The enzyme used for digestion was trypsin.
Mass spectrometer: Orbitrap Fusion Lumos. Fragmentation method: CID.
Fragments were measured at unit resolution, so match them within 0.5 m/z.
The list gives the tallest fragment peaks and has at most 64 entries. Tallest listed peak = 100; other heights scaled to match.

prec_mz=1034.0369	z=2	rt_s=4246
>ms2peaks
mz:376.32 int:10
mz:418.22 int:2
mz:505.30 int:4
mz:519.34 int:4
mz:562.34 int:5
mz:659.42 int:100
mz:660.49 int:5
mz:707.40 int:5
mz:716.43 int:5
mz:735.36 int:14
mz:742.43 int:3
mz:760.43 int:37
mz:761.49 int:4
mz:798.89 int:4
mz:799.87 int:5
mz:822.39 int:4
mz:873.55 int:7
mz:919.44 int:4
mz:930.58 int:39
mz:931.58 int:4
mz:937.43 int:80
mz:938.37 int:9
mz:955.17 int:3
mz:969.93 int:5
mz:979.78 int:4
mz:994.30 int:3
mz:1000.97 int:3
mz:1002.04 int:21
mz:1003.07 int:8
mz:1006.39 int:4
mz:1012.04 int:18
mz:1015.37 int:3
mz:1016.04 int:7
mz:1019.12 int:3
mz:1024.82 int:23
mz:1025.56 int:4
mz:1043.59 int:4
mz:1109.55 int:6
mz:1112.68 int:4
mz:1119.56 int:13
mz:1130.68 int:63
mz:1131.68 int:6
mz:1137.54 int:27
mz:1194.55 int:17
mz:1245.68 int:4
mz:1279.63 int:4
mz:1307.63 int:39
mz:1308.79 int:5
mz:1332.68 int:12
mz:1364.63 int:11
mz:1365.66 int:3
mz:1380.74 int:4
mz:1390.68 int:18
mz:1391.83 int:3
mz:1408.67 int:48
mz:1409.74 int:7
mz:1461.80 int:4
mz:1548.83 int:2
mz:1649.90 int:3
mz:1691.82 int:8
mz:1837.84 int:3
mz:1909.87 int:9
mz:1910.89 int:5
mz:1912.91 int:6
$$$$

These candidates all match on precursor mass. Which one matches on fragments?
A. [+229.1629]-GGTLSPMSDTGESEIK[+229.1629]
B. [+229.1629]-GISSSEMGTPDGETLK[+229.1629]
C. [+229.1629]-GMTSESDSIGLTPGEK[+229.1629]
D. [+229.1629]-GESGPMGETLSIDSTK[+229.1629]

C.

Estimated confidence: very strong, 99%
Fragment assignments: 376.32 [y1], 418.22 [b2], 505.30 [y2], 519.34 [b3], 562.34 [y3], 659.42 [y4], 660.49 [y4 M+1], 707.40 [a5], 735.36 [b5], 742.43 [y5-H2O], 760.43 [y5], 761.49 [y5 M+1], 822.39 [b6], 873.55 [y6], 919.44 [b7-H2O], 930.58 [y7], 931.58 [y7 M+1], 937.43 [b7], 938.37 [b7 M+1], 1006.39 [b8-H2O], 1024.82 [precursor-H2O(2+)], 1043.59 [y8], 1109.55 [a9], 1112.68 [y9-H2O], 1119.56 [b9-H2O], 1130.68 [y9], 1131.68 [y9 M+1], 1137.54 [b9], 1194.55 [b10], 1245.68 [y10], 1279.63 [a11], 1307.63 [b11], 1308.79 [b11 M+1], 1332.68 [y11], 1380.74 [a12], 1390.68 [b12-H2O], 1391.83 [b12-H2O M+1], 1408.67 [b12], 1409.74 [b12 M+1], 1461.80 [y12], 1548.83 [y13], 1649.90 [y14], 1691.82 [b15]